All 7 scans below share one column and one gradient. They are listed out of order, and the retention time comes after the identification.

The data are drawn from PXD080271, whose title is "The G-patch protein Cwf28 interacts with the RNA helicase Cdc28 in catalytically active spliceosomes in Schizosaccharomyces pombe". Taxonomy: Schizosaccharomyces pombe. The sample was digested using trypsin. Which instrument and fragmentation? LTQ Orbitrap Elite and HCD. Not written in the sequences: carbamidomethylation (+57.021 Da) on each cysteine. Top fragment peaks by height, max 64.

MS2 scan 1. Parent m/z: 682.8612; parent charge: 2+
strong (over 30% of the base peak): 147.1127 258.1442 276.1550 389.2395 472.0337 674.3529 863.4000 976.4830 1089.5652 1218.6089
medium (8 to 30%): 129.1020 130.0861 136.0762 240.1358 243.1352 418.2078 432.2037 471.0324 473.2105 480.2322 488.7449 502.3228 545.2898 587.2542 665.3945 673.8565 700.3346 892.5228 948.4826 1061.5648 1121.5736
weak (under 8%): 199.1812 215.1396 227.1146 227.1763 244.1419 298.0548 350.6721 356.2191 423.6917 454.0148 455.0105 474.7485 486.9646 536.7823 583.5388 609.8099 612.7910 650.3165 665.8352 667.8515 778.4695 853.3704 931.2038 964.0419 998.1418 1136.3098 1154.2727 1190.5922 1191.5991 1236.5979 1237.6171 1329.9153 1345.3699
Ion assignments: 147.1127 is y1, 276.1550 is y2, 389.2395 is y3, 502.3228 is y4, 778.4695 is y6, 1121.5736 is y9, 244.1419 is b2, 473.2105 is b4, 587.2542 is b5, 700.3346 is b6, 350.6721 is b6(2+), 863.4000 is b7, 432.2037 is b7(2+), 976.4830 is b8, 488.7449 is b8(2+), 1089.5652 is b9, 545.2898 is b9(2+), 1218.6089 is b10, 609.8099 is b10(2+), 129.1020 is y1-18, 130.0861 is y1-17, 258.1442 is y2-18, 227.1146 is b2-17, 423.6917 is b7-17(2+), 480.2322 is b8-17(2+), 948.4826 is a8, 673.8565 is precursor-18(2+), 674.3529 is precursor-17(2+), 199.1812 is internal-LL-28, 215.1396 is internal-LE-28, 227.1763 is internal-LL, 243.1352 is internal-LE, 356.2191 is internal-LLE, 136.0762 is immonium Y
Top hit: SRNDNLYLLEK (confidence 99%)
RT: 45.5 min

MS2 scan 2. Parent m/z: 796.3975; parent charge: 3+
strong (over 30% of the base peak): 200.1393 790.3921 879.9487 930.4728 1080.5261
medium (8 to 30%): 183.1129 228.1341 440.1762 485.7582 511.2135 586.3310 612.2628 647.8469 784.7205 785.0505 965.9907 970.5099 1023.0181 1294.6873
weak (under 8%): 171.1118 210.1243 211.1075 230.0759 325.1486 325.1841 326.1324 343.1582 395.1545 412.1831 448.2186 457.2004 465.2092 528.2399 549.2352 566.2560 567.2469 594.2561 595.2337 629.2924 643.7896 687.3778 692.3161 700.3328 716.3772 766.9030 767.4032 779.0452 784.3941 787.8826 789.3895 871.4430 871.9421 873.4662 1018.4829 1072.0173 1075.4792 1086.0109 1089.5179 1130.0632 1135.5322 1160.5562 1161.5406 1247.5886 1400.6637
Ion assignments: 586.3310 is y5, 687.3778 is y6, 970.5099 is y8, 485.7582 is y8(2+), 1294.6873 is y11, 647.8469 is y11(2+), 716.3772 is y12(2+), 766.9030 is y13(2+), 879.9487 is y15(2+), 930.4728 is y16(2+), 965.9907 is y17(2+), 1023.0181 is y18(2+), 1080.5261 is y19(2+), 1130.0632 is y20(2+), 228.1341 is b2, 343.1582 is b3, 457.2004 is b4, 528.2399 is b5, 629.2924 is b6, 871.4430 is y15-17(2+), 1072.0173 is y19-17(2+), 210.1243 is b2-18, 211.1075 is b2-17, 325.1486 is b3-18, 326.1324 is b3-17, 440.1762 is b4-17, 511.2135 is b5-17, 612.2628 is b6-17, 1075.4792 is b10-18, 643.7896 is b12-18(2+), 700.3328 is b13-18(2+), 200.1393 is a2, 790.3921 is precursor-18(3+), 230.0759 is internal-DN, 325.1841 is internal-PNL, 465.2092 is internal-PETH, 767.4032 is y13(2+) isotope, 871.9421 is y15-17(2+) isotope
Top hit: QVDNATPETHPNLPWTPSNLR (confidence 99%)
RT: 52.9 min

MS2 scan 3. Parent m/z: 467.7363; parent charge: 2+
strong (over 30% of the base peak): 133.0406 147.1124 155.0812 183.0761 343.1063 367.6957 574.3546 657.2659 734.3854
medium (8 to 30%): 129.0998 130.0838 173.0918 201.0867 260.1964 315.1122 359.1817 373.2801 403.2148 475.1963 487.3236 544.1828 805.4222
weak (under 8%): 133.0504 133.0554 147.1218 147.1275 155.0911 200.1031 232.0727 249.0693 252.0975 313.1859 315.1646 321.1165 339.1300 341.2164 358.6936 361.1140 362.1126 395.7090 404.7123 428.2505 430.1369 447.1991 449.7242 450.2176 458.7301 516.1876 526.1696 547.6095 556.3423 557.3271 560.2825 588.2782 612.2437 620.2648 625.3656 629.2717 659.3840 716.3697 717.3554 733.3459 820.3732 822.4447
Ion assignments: 147.1124 is y1, 260.1964 is y2, 373.2801 is y3, 487.3236 is y4, 574.3546 is y5, 734.3854 is y6, 367.6957 is y6(2+), 805.4222 is y7, 403.2148 is y7(2+), 201.0867 is b2, 361.1140 is b3, 130.0838 is y1-17, 556.3423 is y5-18, 557.3271 is y5-17, 716.3697 is y6-18, 717.3554 is y6-17, 358.6936 is y6-18(2+), 359.1817 is y6-17(2+), 183.0761 is b2-18, 343.1063 is b3-18, 430.1369 is b4-18, 544.1828 is b5-18, 657.2659 is b6-18, 173.0918 is a2, 458.7301 is precursor-18(2+), 232.0727 is internal-AC, 315.1646 is internal-SNL, 341.2164 is internal-NLL, 362.1126 is internal-CSN, 428.2505 is internal-SNLL, 475.1963 is internal-CSNL
Top hit: EACSNLLK (confidence 99%)
RT: 37.7 min

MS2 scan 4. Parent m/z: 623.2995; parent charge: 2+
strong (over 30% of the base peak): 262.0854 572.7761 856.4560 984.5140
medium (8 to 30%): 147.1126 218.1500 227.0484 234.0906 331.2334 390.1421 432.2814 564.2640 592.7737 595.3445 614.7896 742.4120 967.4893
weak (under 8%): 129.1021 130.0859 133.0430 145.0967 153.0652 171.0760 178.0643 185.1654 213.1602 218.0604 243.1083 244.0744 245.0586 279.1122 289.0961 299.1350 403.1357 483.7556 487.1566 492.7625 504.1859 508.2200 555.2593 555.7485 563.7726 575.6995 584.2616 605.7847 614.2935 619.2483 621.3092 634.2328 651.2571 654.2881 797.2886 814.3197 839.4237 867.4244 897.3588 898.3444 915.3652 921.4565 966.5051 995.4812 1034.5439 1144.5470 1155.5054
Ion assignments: 147.1126 is y1, 218.1500 is y2, 331.2334 is y3, 432.2814 is y4, 595.3445 is y5, 742.4120 is y6, 856.4560 is y7, 984.5140 is y8, 492.7625 is y8(2+), 1144.5470 is y9, 572.7761 is y9(2+), 262.0854 is b2, 390.1421 is b3, 504.1859 is b4, 651.2571 is b5, 814.3197 is b6, 915.3652 is b7, 129.1021 is y1-18, 130.0859 is y1-17, 839.4237 is y7-17, 966.5051 is y8-18, 967.4893 is y8-17, 483.7556 is y8-18(2+), 563.7726 is y9-18(2+), 564.2640 is y9-17(2+), 244.0744 is b2-18, 487.1566 is b4-17, 634.2328 is b5-17, 797.2886 is b6-17, 897.3588 is b7-18, 898.3444 is b7-17, 234.0906 is a2, 614.2935 is precursor-18(2+), 614.7896 is precursor-17(2+), 243.1083 is internal-QN, 289.0961 is internal-CQ, 133.0430 is immonium C(cam)
Top hit: TCQNFYTLAK (confidence 99%)
RT: 46.9 min

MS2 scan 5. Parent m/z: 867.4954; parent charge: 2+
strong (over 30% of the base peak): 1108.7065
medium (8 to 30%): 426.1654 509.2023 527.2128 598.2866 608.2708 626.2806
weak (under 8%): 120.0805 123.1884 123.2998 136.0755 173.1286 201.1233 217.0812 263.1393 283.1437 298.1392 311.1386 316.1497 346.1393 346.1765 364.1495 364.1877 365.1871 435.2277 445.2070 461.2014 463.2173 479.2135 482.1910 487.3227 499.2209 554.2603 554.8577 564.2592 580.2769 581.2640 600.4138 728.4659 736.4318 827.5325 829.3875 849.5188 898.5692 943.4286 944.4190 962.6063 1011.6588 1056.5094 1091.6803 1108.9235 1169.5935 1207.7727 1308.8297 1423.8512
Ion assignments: 487.3227 is y4, 728.4659 is y6, 827.5325 is y7, 898.5692 is y8, 1011.6588 is y9, 1108.7065 is y10, 554.8577 is y10(2+), 1207.7727 is y11, 1308.8297 is y12, 1423.8512 is y13, 311.1386 is b2, 426.1654 is b3, 527.2128 is b4, 626.2806 is b5, 1091.6803 is y10-17, 509.2023 is b4-18, 608.2708 is b5-18, 283.1437 is a2, 499.2209 is a4, 598.2866 is a5, 173.1286 is internal-TV-28, 201.1233 is internal-TV, 217.0812 is internal-DT, 298.1392 is internal-DTV-18, 316.1497 is internal-DTV, 346.1393 is internal-FDT-18, 364.1495 is internal-FDT, 463.2173 is internal-FDTV, 120.0805 is immonium F, 136.0755 is immonium Y
Top hit: YFDTVPLAVQLNILK (confidence 99%)
RT: 71.5 min

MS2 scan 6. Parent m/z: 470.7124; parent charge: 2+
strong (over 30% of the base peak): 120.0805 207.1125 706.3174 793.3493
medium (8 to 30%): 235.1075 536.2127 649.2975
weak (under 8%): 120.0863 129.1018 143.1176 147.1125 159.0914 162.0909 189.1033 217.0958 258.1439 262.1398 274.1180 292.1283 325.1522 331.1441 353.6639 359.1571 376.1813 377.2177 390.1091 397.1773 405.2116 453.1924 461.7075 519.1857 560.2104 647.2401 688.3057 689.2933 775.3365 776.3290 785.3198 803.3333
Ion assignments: 147.1125 is y1, 262.1398 is y2, 376.1813 is y3, 536.2127 is y4, 649.2975 is y5, 325.1522 is y5(2+), 706.3174 is y6, 353.6639 is y6(2+), 793.3493 is y7, 397.1773 is y7(2+), 235.1075 is b2, 292.1283 is b3, 405.2116 is b4, 129.1018 is y1-18, 359.1571 is y3-17, 519.1857 is y4-17, 688.3057 is y6-18, 689.2933 is y6-17, 775.3365 is y7-18, 776.3290 is y7-17, 217.0958 is b2-18, 274.1180 is b3-18, 207.1125 is a2, 377.2177 is a4, 461.7075 is precursor-18(2+), 258.1439 is internal-SGL, 331.1441 is internal-GLC, 390.1091 is internal-CND, 120.0805 is immonium F
Top hit: FSGLCNDK (confidence 99%)
RT: 37.0 min

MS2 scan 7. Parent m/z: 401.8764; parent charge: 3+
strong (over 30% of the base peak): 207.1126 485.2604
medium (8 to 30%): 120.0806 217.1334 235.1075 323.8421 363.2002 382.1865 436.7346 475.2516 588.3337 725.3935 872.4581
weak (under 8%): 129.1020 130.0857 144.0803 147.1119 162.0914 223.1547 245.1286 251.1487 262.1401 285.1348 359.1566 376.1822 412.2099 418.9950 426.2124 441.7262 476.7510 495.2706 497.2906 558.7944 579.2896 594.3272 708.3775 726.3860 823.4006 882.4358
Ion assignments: 147.1119 is y1, 262.1401 is y2, 376.1822 is y3, 475.2516 is y4, 588.3337 is y5, 725.3935 is y6, 363.2002 is y6(2+), 872.4581 is y7, 436.7346 is y7(2+), 485.2604 is y8(2+), 323.8421 is y8(3+), 558.7944 is y9(2+), 235.1075 is b2, 129.1020 is y1-18, 130.0857 is y1-17, 359.1566 is y3-17, 476.7510 is y8-17(2+), 207.1126 is a2, 217.1334 is internal-FP-28, 223.1547 is internal-HI-28, 245.1286 is internal-FP, 251.1487 is internal-HI, 285.1348 is internal-FH, 382.1865 is internal-PFH, 495.2706 is internal-PFHI, 708.3775 is internal-PFHIVN, 120.0806 is immonium F
Top hit: SFPFHIVNDK (confidence 99%)
RT: 49.4 min